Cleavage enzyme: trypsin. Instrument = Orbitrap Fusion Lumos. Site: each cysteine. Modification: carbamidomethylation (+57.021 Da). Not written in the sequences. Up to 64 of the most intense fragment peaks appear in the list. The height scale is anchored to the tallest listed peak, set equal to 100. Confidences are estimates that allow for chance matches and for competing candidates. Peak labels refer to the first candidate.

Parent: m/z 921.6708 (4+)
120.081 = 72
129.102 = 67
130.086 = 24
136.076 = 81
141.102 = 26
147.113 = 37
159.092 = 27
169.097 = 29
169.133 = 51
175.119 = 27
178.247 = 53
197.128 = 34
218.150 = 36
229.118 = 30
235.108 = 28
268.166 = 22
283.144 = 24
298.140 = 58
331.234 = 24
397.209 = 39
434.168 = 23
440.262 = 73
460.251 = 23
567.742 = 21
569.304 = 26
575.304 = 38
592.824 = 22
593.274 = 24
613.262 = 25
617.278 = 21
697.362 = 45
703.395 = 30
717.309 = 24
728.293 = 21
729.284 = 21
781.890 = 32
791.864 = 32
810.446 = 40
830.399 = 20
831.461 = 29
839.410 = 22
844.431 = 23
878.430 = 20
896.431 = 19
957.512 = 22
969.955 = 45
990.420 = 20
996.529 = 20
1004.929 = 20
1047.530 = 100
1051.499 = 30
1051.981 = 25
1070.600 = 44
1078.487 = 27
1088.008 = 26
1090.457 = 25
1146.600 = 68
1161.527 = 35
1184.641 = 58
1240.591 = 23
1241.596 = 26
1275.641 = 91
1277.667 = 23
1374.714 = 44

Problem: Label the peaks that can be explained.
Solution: y1 (147.113), y2 (218.150), y3 (331.234), y5 (575.304), y6 (703.395), y7 (831.461), y9 (1047.530), y10 (1146.600), y11 (1275.641), y12 (1374.714), y14^2 (781.890), y16^2 (896.431), y17^2 (969.955), y18^2 (1051.499), b2 (197.128), b3 (268.166), b4 (397.209), b8 (990.420), b10^2 (617.278), y1-18 (129.102), y1-17 (130.086), y15-17^2 (830.399), y19-17^2 (1078.487), a2 (169.133), PA-28 internal (141.102), PA internal (169.097), VE internal (229.118), AY internal (235.108), PAE internal (298.140), FDNG internal (434.168), PAEWE internal (613.262), PAEWED internal (728.293), F immonium (120.081), Y immonium (136.076), W immonium (159.092)

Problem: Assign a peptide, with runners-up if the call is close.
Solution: VPAEWEDYKDMFAYFDNGMVEVSEQKEDIAK
Match probability: 0.99